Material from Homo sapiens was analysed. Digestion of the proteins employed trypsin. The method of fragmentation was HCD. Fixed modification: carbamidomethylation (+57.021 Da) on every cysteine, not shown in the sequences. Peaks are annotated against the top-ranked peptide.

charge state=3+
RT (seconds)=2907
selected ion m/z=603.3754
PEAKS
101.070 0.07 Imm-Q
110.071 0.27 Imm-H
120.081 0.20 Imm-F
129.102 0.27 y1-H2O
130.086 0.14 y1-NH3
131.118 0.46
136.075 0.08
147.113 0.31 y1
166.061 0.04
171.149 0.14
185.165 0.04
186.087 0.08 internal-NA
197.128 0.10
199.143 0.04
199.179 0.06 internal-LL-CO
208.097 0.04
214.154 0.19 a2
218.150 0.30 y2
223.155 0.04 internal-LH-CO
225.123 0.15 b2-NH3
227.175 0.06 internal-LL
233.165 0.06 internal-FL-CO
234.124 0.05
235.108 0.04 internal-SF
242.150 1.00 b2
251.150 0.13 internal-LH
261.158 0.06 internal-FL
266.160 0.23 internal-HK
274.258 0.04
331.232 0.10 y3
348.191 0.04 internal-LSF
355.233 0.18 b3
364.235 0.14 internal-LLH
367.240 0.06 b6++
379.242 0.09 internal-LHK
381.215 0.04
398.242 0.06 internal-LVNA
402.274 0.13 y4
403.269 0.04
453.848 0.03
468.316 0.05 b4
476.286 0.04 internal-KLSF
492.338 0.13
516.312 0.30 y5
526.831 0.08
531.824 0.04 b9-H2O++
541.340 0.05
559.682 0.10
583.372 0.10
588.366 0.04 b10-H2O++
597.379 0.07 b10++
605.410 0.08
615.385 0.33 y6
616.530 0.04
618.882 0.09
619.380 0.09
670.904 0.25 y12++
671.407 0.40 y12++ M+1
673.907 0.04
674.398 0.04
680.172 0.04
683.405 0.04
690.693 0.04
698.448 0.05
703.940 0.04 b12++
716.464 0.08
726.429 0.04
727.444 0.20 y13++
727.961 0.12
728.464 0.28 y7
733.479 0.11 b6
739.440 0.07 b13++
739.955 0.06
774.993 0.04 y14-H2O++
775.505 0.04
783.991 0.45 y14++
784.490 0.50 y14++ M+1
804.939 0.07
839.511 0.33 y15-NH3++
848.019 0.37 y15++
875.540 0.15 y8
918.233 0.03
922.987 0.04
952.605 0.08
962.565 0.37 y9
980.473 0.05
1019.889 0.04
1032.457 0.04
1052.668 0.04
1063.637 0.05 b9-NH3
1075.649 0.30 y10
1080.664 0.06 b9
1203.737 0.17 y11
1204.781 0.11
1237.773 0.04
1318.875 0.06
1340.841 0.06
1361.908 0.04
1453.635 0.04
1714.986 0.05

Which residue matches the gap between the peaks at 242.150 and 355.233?
The match is leucine or isoleucine (L/I): gap 113.083, residue mass 113.084.

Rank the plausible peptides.
1. IQLLHKLSFLVNALAK, probability 0.99

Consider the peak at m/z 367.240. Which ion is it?
That's b6++ at m/z 367.240, in other words the first 6 residues (IQLLHK), charge 2+.

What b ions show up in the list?
b2, b3, b4, b6, b9, b10, b12 and b13.

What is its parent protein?
BPI fold-containing family B member 1 (BPIFB1, Q8TDL5), residues 167 to 182.